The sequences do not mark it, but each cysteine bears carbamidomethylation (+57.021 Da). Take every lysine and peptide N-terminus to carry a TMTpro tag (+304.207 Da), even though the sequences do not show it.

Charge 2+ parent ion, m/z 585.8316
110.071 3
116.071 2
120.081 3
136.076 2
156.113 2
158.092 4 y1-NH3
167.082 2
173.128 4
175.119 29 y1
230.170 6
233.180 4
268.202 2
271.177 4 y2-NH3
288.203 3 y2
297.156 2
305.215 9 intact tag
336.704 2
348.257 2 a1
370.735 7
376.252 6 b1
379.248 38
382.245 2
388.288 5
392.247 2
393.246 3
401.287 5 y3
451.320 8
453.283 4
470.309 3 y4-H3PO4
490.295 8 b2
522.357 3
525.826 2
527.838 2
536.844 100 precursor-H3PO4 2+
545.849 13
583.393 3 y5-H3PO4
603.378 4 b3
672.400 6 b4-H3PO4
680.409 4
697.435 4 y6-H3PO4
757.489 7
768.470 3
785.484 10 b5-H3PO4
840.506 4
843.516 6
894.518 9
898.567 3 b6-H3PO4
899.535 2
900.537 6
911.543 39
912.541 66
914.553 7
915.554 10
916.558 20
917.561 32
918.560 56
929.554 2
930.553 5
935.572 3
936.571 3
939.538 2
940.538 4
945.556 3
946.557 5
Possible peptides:
#1 ANLS(ph)LLR 0.99
Precursor error: -0.7 ppm
Matched intensity: 33%
Bonds covered: 6 of 6
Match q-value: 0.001
Species: Homo sapiens

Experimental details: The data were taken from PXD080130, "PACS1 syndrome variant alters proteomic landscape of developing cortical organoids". The sample material stems from Homo sapiens. Protease for the digest: trypsin. Note that the data were acquired on Orbitrap Fusion Lumos with HCD fragmentation.